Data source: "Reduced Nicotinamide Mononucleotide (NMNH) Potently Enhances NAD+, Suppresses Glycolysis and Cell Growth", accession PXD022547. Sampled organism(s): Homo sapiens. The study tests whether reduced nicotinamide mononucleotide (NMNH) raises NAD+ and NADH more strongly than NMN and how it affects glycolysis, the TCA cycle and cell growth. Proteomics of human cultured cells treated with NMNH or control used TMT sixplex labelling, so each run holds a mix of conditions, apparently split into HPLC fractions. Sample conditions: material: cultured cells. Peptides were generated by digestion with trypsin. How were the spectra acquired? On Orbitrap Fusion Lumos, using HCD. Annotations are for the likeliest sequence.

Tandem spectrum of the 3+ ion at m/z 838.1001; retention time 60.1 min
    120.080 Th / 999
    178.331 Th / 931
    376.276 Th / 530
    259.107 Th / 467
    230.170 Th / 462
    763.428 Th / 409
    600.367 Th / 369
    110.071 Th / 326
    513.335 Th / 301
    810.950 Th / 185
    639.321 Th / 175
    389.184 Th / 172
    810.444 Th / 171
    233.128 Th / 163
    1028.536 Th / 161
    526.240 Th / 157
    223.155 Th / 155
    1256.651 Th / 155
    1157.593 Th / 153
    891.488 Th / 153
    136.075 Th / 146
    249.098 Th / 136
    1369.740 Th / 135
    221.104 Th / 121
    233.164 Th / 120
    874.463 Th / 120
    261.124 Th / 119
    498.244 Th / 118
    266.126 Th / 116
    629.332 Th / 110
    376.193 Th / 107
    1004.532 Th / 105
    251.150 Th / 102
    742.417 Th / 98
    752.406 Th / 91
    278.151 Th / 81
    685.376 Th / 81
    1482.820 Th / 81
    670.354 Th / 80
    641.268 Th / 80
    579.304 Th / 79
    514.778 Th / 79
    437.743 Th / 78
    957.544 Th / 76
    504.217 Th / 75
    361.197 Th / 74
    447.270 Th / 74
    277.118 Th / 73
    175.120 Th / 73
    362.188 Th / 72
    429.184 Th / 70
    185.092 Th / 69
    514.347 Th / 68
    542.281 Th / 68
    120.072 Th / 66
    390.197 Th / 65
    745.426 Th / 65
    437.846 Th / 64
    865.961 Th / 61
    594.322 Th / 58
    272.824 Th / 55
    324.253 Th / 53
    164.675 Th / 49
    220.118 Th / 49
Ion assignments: y1 376.276; y2 513.335; y3 600.367; y4 763.428; y5 891.488; y6 1028.536; y6++ 514.778; y7 1157.593; y7++ 579.304; y9 1369.740; y9++ 685.376; y10 1482.820; y11++ 810.444; y12++ 874.463; y14++ 1004.532; b2 277.118; b3 390.197; b10 1256.651; y4-H2O 745.426; y12-NH3++ 865.961; b2-H2O 259.107; internal-HI-CO 223.155; internal-PY-CO 233.128; internal-HI 251.150; internal-PY 261.124; internal-QH 266.126; internal-PYQ 389.184; internal-PYQH 526.240; internal-PYQHI 639.321; internal-PYQHII 752.406; imm. H 110.071; imm. F 120.080; imm. Y 136.075; cleaved tag 230.170; y11++ isotope 810.950
Best hit: [+42.0106]-SFIDPYQHIIVEHQYSHK[+229.1629]
Certainty: near certain, 99%
Molecular formula: C114[13C]4H171N28[15N]O32; Calculated mass: 2511.2749 Da; Error: +1.4 ppm; Protein's organism: Homo sapiens